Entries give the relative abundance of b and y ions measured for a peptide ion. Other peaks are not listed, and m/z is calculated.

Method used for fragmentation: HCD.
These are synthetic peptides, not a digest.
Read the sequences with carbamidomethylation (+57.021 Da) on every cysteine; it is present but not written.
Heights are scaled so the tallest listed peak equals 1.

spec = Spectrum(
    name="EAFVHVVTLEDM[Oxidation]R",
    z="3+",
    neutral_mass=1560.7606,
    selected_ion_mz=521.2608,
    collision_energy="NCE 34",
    ms2={175.119: (0.19, "y1"), 201.087: (0.10, "b2"), 322.154: (1.00, "y2"), 340.158: (0.08, "y5++"), 437.181: (0.50, "y3"), 558.279: (0.19, "y9++"), 584.283: (0.12, "b5"), 679.308: (0.45, "y5"), 683.351: (0.10, "b6"), 780.356: (0.46, "y6"), 782.420: (0.03, "b7"), 879.424: (0.23, "y7"), 978.492: (0.13, "y8")}
)

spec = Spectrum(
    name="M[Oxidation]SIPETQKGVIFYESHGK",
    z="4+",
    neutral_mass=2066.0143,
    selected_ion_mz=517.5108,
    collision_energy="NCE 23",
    ms2={235.075: (0.09, "b2"), 348.159: (0.17, "b3"), 360.669: (0.09, "y6++"), 428.225: (0.04, "y4"), 434.203: (0.09, "y7++"), 490.745: (0.04, "y8++"), 498.596: (0.09, "y13+++"), 544.276: (0.09, "b10++"), 557.268: (0.13, "y5"), 568.790: (0.04, "y10++"), 573.962: (1.00, "y15+++"), 600.818: (0.09, "b11++"), 611.656: (0.13, "y16+++"), 640.667: (0.09, "y17+++"), 674.352: (0.04, "b12++"), 720.331: (0.13, "y6"), 867.400: (0.04, "y7")}
)

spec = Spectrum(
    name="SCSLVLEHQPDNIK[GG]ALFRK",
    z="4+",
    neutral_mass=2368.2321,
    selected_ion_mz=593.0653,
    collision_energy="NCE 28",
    ms2={248.070: (0.24, "b2"), 303.214: (0.01, "y2"), 335.102: (0.05, "b3"), 438.774: (0.04, "y6++"), 448.186: (0.02, "b4"), 450.282: (0.03, "y3"), 495.316: (0.02, "y7++"), 527.627: (0.05, "y12+++"), 547.254: (0.02, "b5"), 552.338: (0.04, "y8++"), 563.366: (0.05, "y4"), 570.641: (0.02, "y13+++"), 608.336: (0.16, "y14+++"), 634.404: (0.12, "y5"), 641.358: (0.28, "y15+++"), 658.378: (0.22, "y10++"), 679.053: (0.16, "y16+++"), 708.064: (1.00, "y17+++"), 722.407: (0.04, "y11++"), 761.407: (0.07, "y18+++"), 790.936: (0.13, "y12++"), 855.458: (0.08, "y13++"), 876.541: (0.05, "y6"), 912.000: (0.14, "y14++"), 961.534: (0.07, "y15++"), 1054.499: (0.01, "b9"), 1315.748: (0.02, "y10")}
)

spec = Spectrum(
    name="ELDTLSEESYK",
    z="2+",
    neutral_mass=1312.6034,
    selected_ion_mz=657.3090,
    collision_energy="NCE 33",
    ms2={147.113: (0.11, "y1"), 243.134: (0.13, "b2"), 310.176: (0.16, "y2"), 358.161: (0.05, "b3"), 397.208: (0.27, "y3"), 459.209: (0.07, "b4"), 526.251: (0.19, "y4"), 655.293: (0.17, "y5"), 742.325: (1.00, "y6"), 855.409: (0.36, "y7"), 956.457: (0.22, "y8"), 1071.484: (0.41, "y9"), 1184.568: (0.01, "y10")}
)

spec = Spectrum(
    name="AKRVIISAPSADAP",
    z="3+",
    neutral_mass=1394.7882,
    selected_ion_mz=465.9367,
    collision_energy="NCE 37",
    ms2={116.071: (1.00, "y1"), 187.108: (0.11, "y2"), 356.240: (0.02, "b3"), 420.277: (0.07, "b8++"), 455.309: (0.03, "b4"), 468.803: (0.03, "b9++"), 512.319: (0.02, "b10++"), 568.393: (0.06, "b5"), 605.351: (0.02, "b12++"), 681.477: (0.05, "b6"), 768.509: (0.07, "b7"), 839.546: (0.31, "b8"), 1209.695: (0.02, "b12")}
)

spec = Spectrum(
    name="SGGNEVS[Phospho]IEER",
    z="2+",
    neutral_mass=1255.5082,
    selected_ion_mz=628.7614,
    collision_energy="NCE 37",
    ms2={145.061: (0.57, "b2"), 175.119: (1.00, "y1"), 202.082: (0.35, "b3"), 304.162: (0.94, "y2"), 316.125: (0.29, "b4"), 433.204: (0.94, "y3"), 445.168: (0.24, "b5"), 546.288: (0.54, "y4"), 713.287: (0.30, "y5")}
)

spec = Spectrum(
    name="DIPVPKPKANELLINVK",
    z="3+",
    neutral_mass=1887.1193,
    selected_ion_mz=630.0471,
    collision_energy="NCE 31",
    ms2={147.113: (0.05, "y1"), 229.118: (0.07, "b2"), 246.181: (0.03, "y2"), 326.171: (0.06, "b3"), 360.224: (0.05, "y3"), 473.308: (0.03, "y4"), 571.351: (0.02, "y10++"), 586.392: (0.06, "y5"), 619.877: (0.44, "y11++"), 683.924: (0.06, "y12++"), 699.476: (0.04, "y6"), 732.451: (1.00, "y13++"), 781.985: (0.07, "y14++"), 821.980: (0.02, "b15++"), 828.519: (0.01, "y7"), 830.511: (0.37, "y15++"), 942.562: (0.03, "y8"), 1013.599: (0.05, "y9"), 1141.694: (0.01, "y10"), 1238.747: (0.18, "y11"), 1463.894: (0.03, "y13")}
)

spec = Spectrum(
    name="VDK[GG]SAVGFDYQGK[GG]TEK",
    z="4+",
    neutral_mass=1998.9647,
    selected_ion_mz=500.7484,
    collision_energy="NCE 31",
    ms2={147.113: (0.13, "y1"), 215.103: (0.12, "b2"), 229.124: (0.03, "b3++"), 276.155: (0.06, "y2"), 308.158: (0.05, "b5++"), 310.174: (0.03, "y4++"), 338.685: (0.02, "y5++"), 357.693: (0.01, "b6++"), 377.203: (0.24, "y3"), 402.714: (0.05, "y6++"), 410.531: (0.02, "y9+++"), 457.241: (0.09, "b3"), 462.561: (0.01, "y11+++"), 484.246: (0.16, "y7++"), 486.240: (0.01, "y12+++"), 517.251: (0.05, "b9++"), 541.759: (0.21, "y8++"), 615.310: (0.66, "b5"), 619.341: (0.15, "y4"), 643.804: (0.36, "y10++"), 676.362: (1.00, "y5"), 693.338: (0.11, "y11++"), 714.378: (0.08, "b6"), 728.857: (0.02, "y12++"), 771.400: (0.05, "b7"), 772.373: (0.04, "y13++"), 804.421: (0.38, "y6"), 967.484: (0.26, "y7"), 1033.495: (0.03, "b9"), 1082.511: (0.24, "y8"), 1286.601: (0.03, "y10")}
)

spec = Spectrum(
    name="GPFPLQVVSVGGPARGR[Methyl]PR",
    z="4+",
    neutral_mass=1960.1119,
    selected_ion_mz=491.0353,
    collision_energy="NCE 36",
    ms2={155.081: (0.74, "b2"), 175.119: (0.01, "y1"), 272.172: (0.06, "y2"), 302.150: (0.10, "b3"), 313.186: (0.01, "y9+++"), 346.209: (0.01, "y10+++"), 375.220: (0.02, "y11+++"), 399.203: (0.02, "b4"), 408.242: (0.02, "y12+++"), 440.765: (0.06, "y8++"), 441.265: (0.05, "y13+++"), 469.276: (0.41, "y9++"), 512.287: (0.05, "b5"), 518.810: (0.16, "y10++"), 553.997: (0.09, "y16+++"), 562.326: (1.00, "y11++"), 596.341: (0.05, "b18+++"), 603.020: (0.04, "y17+++"), 611.860: (0.74, "y12++"), 640.345: (0.10, "b6"), 661.394: (0.71, "y13++"), 725.423: (0.77, "y14++"), 739.414: (0.05, "b7"), 781.966: (0.36, "y15++")}
)

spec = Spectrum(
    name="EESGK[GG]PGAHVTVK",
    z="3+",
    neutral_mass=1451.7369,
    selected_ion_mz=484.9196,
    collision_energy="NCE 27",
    ms2={147.113: (0.10, "y1"), 246.181: (0.03, "y2"), 259.092: (0.09, "b2"), 292.182: (0.06, "y5++"), 327.700: (0.02, "y6++"), 347.229: (0.06, "y3"), 356.211: (0.03, "y7++"), 404.737: (1.00, "y8++"), 446.297: (0.07, "y4"), 525.806: (0.14, "y9++"), 554.317: (0.10, "y10++"), 583.356: (0.05, "y5"), 597.833: (0.34, "y11++"), 654.393: (0.02, "y6"), 662.354: (0.06, "y12++"), 711.415: (0.06, "y7"), 808.468: (0.38, "y8")}
)

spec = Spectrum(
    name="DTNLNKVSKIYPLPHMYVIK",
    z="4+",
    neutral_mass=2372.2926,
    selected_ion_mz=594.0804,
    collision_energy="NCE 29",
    ms2={147.113: (0.86, "y1"), 217.082: (0.57, "b2"), 260.197: (0.29, "y2"), 331.125: (0.29, "b3"), 444.244: (0.86, "y7++"), 522.329: (0.14, "y4"), 530.302: (0.29, "y13+++"), 549.312: (1.00, "y9++"), 557.317: (0.29, "b10++"), 574.318: (0.43, "b15+++"), 630.844: (0.71, "y10++"), 638.848: (0.43, "b11++"), 644.038: (0.29, "y16+++"), 653.369: (0.29, "y5"), 672.352: (0.57, "b17+++"), 681.732: (0.57, "y17+++"), 687.375: (0.29, "b12++"), 705.375: (0.43, "b18+++"), 719.747: (1.00, "y18+++"), 743.917: (0.43, "b13++"), 751.434: (0.43, "y12++"), 785.415: (0.14, "b7"), 790.428: (0.29, "y6"), 794.950: (0.29, "y13++"), 844.484: (0.14, "y14++"), 887.481: (1.00, "y7"), 1097.618: (0.29, "y9")}
)

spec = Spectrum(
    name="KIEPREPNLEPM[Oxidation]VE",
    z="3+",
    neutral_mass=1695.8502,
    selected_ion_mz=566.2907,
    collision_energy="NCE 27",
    ms2={148.060: (0.33, "y1"), 242.186: (0.01, "b2"), 247.129: (0.23, "y2"), 371.229: (0.03, "b3"), 394.164: (0.01, "y3"), 482.764: (0.04, "b8++"), 491.217: (0.07, "y4"), 539.306: (0.15, "b9++"), 603.828: (1.00, "b10++"), 652.354: (0.18, "b11++"), 725.872: (0.73, "b12++"), 775.406: (0.13, "b13++"), 1077.605: (0.01, "b9")}
)

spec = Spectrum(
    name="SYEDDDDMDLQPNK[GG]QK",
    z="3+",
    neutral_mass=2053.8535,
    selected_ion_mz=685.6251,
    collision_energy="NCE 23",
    ms2={147.113: (0.01, "y1"), 251.103: (0.32, "b2"), 275.171: (0.02, "y2"), 364.706: (0.16, "y5++"), 380.145: (0.08, "b3"), 428.735: (0.02, "y6++"), 485.277: (0.02, "y7++"), 495.172: (0.03, "b4"), 610.199: (0.02, "b5"), 665.825: (0.02, "y10++"), 723.338: (0.03, "y11++"), 728.405: (0.61, "y5"), 780.852: (0.05, "y12++"), 838.365: (0.29, "y13++"), 840.253: (0.03, "b7"), 856.464: (0.06, "y6"), 902.886: (1.00, "y14++"), 969.548: (0.02, "y7"), 971.293: (0.02, "b8"), 984.418: (0.02, "y15++"), 1084.575: (0.02, "y8"), 1086.320: (0.16, "b9"), 1199.405: (0.02, "b10"), 1327.463: (0.03, "b11")}
)